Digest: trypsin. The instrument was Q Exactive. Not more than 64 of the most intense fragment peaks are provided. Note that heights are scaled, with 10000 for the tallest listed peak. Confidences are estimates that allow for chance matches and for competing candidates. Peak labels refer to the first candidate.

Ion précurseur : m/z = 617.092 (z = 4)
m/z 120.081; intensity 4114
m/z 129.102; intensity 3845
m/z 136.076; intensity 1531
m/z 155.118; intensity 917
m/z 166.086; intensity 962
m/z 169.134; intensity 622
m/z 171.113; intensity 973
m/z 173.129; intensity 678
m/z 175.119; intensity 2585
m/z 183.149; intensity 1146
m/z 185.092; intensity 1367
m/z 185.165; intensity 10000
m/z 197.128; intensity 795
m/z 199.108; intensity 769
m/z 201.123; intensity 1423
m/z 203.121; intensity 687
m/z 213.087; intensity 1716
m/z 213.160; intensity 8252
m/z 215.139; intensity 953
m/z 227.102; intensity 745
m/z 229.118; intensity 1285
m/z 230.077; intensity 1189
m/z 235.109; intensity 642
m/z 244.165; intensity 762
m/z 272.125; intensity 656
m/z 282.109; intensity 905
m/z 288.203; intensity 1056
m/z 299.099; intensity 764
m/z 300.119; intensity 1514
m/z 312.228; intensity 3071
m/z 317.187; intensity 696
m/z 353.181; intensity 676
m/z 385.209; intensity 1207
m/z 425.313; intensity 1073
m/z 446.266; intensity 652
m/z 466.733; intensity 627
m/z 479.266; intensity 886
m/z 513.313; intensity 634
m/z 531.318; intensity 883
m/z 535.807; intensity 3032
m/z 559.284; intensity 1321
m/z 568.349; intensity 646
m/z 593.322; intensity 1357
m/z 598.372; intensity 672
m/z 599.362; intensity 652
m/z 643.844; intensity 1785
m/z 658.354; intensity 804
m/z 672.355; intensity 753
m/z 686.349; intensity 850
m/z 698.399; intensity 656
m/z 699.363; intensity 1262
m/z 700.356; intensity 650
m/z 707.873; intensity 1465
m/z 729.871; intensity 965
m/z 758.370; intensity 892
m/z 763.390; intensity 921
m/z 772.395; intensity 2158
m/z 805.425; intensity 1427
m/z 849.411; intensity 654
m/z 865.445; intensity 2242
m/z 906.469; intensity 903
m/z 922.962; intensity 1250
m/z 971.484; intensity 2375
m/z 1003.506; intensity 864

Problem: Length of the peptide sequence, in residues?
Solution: Residue count: 22.

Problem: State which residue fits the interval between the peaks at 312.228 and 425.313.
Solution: Between the peaks lies a gap of 113.085, matching leucine or isoleucine (L/I), for which the residue mass is 113.084.

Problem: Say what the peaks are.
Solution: y1+ +R 175.12; y8++ 479.27; y9++ +L 535.81; y10++ +D 593.32; y11++ +T 643.84; y12++ +Q 707.87; y13++ +E 772.40; y15++ +SV 865.45; y16++ +D 922.96; y17++ +P 971.48; b2+ +LV 213.16; b3+ +V 312.23; b4+ +I 425.31; y12-NH3++ 699.36; y13-H2O++ 763.39; a2+ 185.17; int(VP-CO) 169.13; int(LS-CO) 173.13; int(PD-CO) 185.09; int(VP) 197.13; int(PE-CO) 199.11; int(LS) 201.12; int(PD) 213.09; int(PE) 227.10; int(VE) 229.12; int(PDS-H2O) 282.11; int(PDS) 300.12

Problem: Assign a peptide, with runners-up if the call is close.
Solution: LVVIVPDSVEQTDLSNPEKARR
Confidence: 99%

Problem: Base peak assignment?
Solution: The m/z 185.165 peak is a2+, meaning the first 2 residues (LV), charge 1+, minus CO.

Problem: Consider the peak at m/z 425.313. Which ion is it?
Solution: Ion: b4+. m/z: 425.313. Corresponds to the first 4 residues (LVVI), charge 1+.

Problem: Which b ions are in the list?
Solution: b2, b3 and b4.